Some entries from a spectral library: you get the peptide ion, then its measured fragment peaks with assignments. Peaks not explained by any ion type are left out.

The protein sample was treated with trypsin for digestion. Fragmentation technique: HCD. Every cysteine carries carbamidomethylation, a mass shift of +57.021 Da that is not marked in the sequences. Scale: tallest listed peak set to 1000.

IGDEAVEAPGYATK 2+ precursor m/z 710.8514
1) 636.334 / 1000 (y(6))
2) 836.413 / 732 (y(8))
3) 935.483 / 574 (y(9))
4) 707.370 / 545 (y(7))
5) 1006.518 / 349 (y(10))
6) 373.134 / 318 (int(GDEA))
7) 286.139 / 309 (b(3))
8) 217.082 / 248 (int(DE-CO))
9) 1307.617 / 182 (y(13))
10) 316.113 / 165 (int(DEA))
11) 818.402 / 162 (y(8)-H2O)
12) 245.075 / 160 (int(DE))
13) 129.102 / 159 (y(1)-H2O)
14) 201.087 / 147 (int(EA))
15) 302.098 / 132 (int(GDE))
16) 415.182 / 132 (b(4))
17) 486.220 / 122 (b(5))
18) 171.113 / 116 (b(2))
19) 136.076 / 113 (immonium Y)
20) 319.197 / 108 (y(3))
21) 147.113 / 92 (y(1))
22) 387.188 / 90 (a(4))
23) 173.055 / 86 (int(GD))
24) 248.160 / 77 (y(2))
25) 618.326 / 76 (y(6)-H2O)
26) 1135.565 / 76 (y(11))
27) 458.225 / 74 (a(5))
28) 300.154 / 68 (int(EAV))
29) 389.179 / 63 (int(APGY))
30) 689.354 / 61 (y(7)-H2O)
31) 143.118 / 57 (a(2))
32) 201.123 / 56 (int(VE-CO))
33) 397.171 / 54 (b(4)-H2O)
34) 130.086 / 53 (y(1)-NH3)
35) 468.206 / 51 (b(5)-H2O)
36) 585.287 / 51 (b(6))
37) 482.258 / 48 (y(4))
38) 490.227 / 47 (int(PGYAT))
39) 557.290 / 44 (a(6))
40) 701.839 / 42 (p-H2O++)
41) 539.278 / 42 (y(5))
42) 229.118 / 41 (int(VE))
43) 1250.586 / 40 (y(12))
44) 1117.545 / 25 (y(11)-H2O)
45) 318.144 / 23 (int(PGY))
46) 282.144 / 22 (int(EAV-H2O))
47) 714.327 / 21 (b(7))
Certainty: confident, 99%

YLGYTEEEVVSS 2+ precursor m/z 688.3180
1) 193.082 / 1000 (y(2))
2) 136.076 / 589 (immonium Y)
3) 249.160 / 487 (a(2))
4) 175.072 / 431 (y(2)-H2O)
5) 985.419 / 343 (b(8))
6) 1084.478 / 169 (b(9))
7) 277.154 / 164 (b(2))
8) 967.388 / 149 (b(8)-H2O)
9) 1066.474 / 84 (b(9)-H2O)
10) 334.175 / 81 (b(3))
11) 856.374 / 78 (b(7))
12) 489.181 / 50 (int(TEEE))
13) 838.359 / 44 (b(7)-H2O)
14) 727.328 / 41 (b(6))
15) 292.151 / 39 (y(3))
Certainty: confident, 99%

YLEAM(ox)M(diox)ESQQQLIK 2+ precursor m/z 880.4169
1) 249.159 / 1000 (a(2))
2) 136.075 / 973 (immonium Y)
3) 277.155 / 586 (b(2))
4) 129.102 / 563 (y(1)-H2O)
5) 147.113 / 535 (y(1))
6) 790.371 / 424 (y(13)-NH3++)
7) 1136.549 / 416 (y(9))
8) 1354.610 / 409 (y(11))
9) 844.487 / 406 (y(7))
10) 1483.652 / 323 (y(12))
11) 260.195 / 300 (y(2))
12) 1290.623 / 279 (y(11)-CH4SO)
13) 1283.583 / 255 (y(10))
14) 406.198 / 213 (b(3))
15) 973.532 / 144 (y(8))
16) 373.278 / 140 (y(3))
17) 871.411 / 134 (p-H2O++)
18) 130.086 / 134 (y(1)-NH3)
19) 1219.591 / 110 (y(10)-CH4SO)
20) 642.308 / 100 (y(10)++)
21) 501.333 / 95 (y(4))
Certainty: fairly confident, 90%

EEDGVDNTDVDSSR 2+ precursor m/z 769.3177
1) 1008.423 / 1000 (y(9))
2) 893.396 / 349 (y(8))
3) 413.130 / 337 (b(4)-H2O)
4) 241.082 / 252 (b(2)-H2O)
5) 678.306 / 243 (y(6))
6) 779.353 / 225 (y(7))
7) 464.210 / 205 (y(4))
8) 349.183 / 203 (y(3))
9) 1279.539 / 189 (y(12))
10) 991.398 / 188 (y(9)-NH3)
11) 563.279 / 172 (y(5))
12) 1164.513 / 164 (y(11))
13) 356.108 / 150 (b(3)-H2O)
14) 231.097 / 122 (a(2))
15) 990.417 / 96 (y(9)-H2O)
16) 175.119 / 95 (y(1))
17) 272.124 / 86 (int(DGV))
18) 259.092 / 85 (b(2))
19) 1107.485 / 83 (y(10))
20) 502.214 / 83 (a(5))
21) 876.370 / 82 (y(8)-NH3)
22) 512.198 / 50 (b(5)-H2O)
23) 387.152 / 45 (int(DGVD))
24) 262.151 / 42 (y(2))
25) 431.140 / 39 (b(4))
26) 875.392 / 37 (y(8)-H2O)
27) 1262.518 / 16 (y(12)-NH3)
28) 173.056 / 16 (int(DG))
29) 217.081 / 15 (int(TD))
30) 761.344 / 15 (y(7)-H2O)
31) 496.204 / 15 (y(9)-NH3++)
32) 530.210 / 14 (b(5))
33) 374.120 / 14 (b(3))
34) 245.077 / 14 (int(ED))
35) 401.166 / 13 (int(EDGV))
36) 389.168 / 13 (int(VDSS))
37) 302.097 / 12 (int(EDG))
38) 1147.486 / 12 (y(11)-NH3)
39) 331.124 / 12 (int(DNT))
40) 284.088 / 12 (int(EDG-H2O))
41) 158.093 / 11 (y(1)-NH3)
42) 842.324 / 11 (b(8)-H2O)
Certainty: confident, 99%